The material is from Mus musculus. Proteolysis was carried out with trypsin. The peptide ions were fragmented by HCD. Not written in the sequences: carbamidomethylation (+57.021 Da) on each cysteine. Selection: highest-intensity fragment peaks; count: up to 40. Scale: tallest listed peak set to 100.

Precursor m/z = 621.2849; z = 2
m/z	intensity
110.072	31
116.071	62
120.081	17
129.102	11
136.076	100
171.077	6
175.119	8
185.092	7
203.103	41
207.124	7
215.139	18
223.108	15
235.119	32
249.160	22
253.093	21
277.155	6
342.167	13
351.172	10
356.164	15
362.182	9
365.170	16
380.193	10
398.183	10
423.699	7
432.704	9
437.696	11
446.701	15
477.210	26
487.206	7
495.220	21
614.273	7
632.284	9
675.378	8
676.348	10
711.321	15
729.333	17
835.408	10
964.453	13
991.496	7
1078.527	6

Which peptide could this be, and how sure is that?
ELHDPHYFSP (99%)

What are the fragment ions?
{"imm. H": 110.072, "y1": 116.071, "imm. F": 120.081, "imm. Y": 136.076, "y2-H2O": 185.092, "y2": 203.103, "int PH-CO": 207.124, "a2": 215.139, "int PH": 235.119, "int HD": 253.093, "b6-H2O^2": 356.164, "b3-H2O": 362.182, "b6^2": 365.170, "b3": 380.193, "int PHY": 398.183, "b7-H2O^2": 437.696, "b7^2": 446.701, "b4-H2O": 477.210, "int HDPH": 487.206, "b4": 495.220, "y5-H2O": 632.284, "b6-H2O": 711.321, "b6": 729.333}

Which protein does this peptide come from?
Clusterin (Clu, Q06890), residues 198 to 207.

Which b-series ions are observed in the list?
b3, b4, b6 and b7.